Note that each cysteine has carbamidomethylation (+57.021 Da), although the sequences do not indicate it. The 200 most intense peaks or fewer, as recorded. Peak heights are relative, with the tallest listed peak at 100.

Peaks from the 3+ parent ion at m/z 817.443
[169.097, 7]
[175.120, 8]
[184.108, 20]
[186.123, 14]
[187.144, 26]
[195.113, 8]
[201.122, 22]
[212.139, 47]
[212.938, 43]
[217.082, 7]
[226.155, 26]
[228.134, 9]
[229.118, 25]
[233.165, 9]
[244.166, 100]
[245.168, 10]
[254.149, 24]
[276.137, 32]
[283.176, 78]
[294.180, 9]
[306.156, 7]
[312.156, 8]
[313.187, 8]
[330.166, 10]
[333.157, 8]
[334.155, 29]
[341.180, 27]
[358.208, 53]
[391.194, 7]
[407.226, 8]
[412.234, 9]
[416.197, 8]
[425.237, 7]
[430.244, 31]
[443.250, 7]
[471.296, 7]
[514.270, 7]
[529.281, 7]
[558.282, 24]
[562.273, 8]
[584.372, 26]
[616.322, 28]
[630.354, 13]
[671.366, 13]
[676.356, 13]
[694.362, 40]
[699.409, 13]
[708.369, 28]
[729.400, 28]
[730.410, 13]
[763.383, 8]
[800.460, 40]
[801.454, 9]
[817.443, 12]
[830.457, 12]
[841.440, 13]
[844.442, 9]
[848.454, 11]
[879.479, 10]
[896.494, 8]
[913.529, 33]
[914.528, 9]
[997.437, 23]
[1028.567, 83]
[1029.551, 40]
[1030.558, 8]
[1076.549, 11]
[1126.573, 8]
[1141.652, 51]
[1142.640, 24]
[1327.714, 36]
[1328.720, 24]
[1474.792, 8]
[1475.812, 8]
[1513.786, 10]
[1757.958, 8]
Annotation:
m/z 244.17: y2
m/z 358.21: y3
m/z 471.30: y4
m/z 584.37: y5
m/z 699.41: y6
m/z 800.46: y7
m/z 913.53: y8
m/z 1028.57: y9
m/z 1141.65: y10
m/z 1327.71: y11
m/z 1474.79: y12
m/z 830.46: y14^2+
m/z 276.14: b2
m/z 333.16: b3
m/z 694.36: b6
m/z 226.16: y2-H2O
m/z 341.18: y3-NH3
m/z 896.49: y8-NH3
m/z 729.40: y12-NH3^2+
m/z 212.14: b2-CH4SO
m/z 416.20: b4-H2O
m/z 529.28: b5-H2O
m/z 676.36: b6-H2O
m/z 817.44: p^3+
m/z 186.12: internal-KG
m/z 201.12: internal-LD-CO
m/z 217.08: internal-TD
m/z 228.13: internal-LN
m/z 229.12: internal-LD
m/z 283.18: internal-PGK
m/z 312.16: internal-DIT-H2O
m/z 330.17: internal-DIT
m/z 334.16: internal-FW
m/z 430.24: internal-FPGK
m/z 443.25: internal-LDIT
m/z 616.32: internal-PGKFW
m/z 245.17: y2 iso1
m/z 914.53: y8 iso1
m/z 1328.72: y11 iso1
Top hit: M(ox)KGTIFPGKFWLDITDLLNPK
Reliability: 50%
Close rivals: M(ox)KGTIFPGKFWIDITDLLNPK, 50%
The sequence fits with Ile and with Leu.

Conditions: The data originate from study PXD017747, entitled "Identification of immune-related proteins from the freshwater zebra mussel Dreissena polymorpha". organism=Dreissena polymorpha. Digestion: trypsin. What were the spectra measured on? Q Exactive HF.